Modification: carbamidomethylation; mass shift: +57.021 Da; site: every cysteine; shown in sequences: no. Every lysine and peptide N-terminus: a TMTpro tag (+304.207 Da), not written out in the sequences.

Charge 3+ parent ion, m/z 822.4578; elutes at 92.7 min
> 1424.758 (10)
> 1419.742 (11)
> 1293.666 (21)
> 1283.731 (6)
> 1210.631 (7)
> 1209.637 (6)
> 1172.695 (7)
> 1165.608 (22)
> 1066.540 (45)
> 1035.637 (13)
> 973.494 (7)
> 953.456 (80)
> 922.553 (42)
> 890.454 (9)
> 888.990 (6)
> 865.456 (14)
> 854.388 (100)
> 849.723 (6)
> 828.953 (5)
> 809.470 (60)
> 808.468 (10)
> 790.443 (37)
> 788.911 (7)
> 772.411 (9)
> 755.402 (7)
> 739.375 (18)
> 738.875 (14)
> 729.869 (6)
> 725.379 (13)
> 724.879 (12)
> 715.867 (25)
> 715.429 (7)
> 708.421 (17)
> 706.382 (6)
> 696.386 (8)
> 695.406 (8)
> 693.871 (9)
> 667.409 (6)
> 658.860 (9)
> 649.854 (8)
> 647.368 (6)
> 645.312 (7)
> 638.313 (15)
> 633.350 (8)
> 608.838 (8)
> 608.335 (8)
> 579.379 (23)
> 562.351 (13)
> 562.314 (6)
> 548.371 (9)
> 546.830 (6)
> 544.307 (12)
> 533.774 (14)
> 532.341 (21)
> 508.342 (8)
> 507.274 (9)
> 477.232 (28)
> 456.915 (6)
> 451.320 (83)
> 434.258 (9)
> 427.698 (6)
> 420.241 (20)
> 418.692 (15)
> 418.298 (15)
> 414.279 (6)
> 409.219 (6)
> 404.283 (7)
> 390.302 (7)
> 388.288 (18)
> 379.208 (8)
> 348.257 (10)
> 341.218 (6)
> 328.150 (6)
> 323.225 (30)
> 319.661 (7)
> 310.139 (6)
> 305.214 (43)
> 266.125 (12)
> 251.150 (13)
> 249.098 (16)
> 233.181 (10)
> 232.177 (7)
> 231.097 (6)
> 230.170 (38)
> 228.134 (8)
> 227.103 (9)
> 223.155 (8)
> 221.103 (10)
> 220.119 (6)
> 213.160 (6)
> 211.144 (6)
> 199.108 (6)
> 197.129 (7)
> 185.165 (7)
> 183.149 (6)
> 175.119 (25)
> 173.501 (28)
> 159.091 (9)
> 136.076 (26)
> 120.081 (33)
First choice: DSMTDVIVQHLITEQK (near certain, 99%)
Modifications: only the fixed ones
Calculated mass: 2464.3493 Da
Error: +0.9 ppm
Explained intensity: 48%
Residues whose order the peaks leave open: T4-D5
Ion assignments:
m/z 451.320: y1
m/z 579.379: y2
m/z 708.421: y3
m/z 809.470: y4
m/z 922.553: y5
m/z 1035.637: y6
m/z 1172.695: y7
m/z 420.241: b1
m/z 507.274: b2
m/z 638.313: b3
m/z 854.388: b5
m/z 953.456: b6
m/z 1066.540: b7
m/z 1165.608: b8
m/z 1293.666: b9
m/z 715.867: b10^2+
m/z 772.411: b11^2+
m/z 828.953: b12^2+
m/z 562.351: y2-NH3
m/z 1283.731: y8-NH3
m/z 185.165: VI-CO internal
m/z 213.160: VI internal
m/z 223.155: HL-CO internal
m/z 228.134: VQ internal
m/z 231.097: TE internal
m/z 251.150: HL internal
m/z 266.125: QH internal
m/z 341.218: IVQ internal
m/z 379.208: QHL internal
m/z 305.214: cleaved tag

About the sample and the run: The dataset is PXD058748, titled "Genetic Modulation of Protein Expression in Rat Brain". The sample was prepared from Rattus norvegicus. The protease used was trypsin. Tandem mass spectra were obtained on Orbitrap Fusion by means of HCD fragmentation.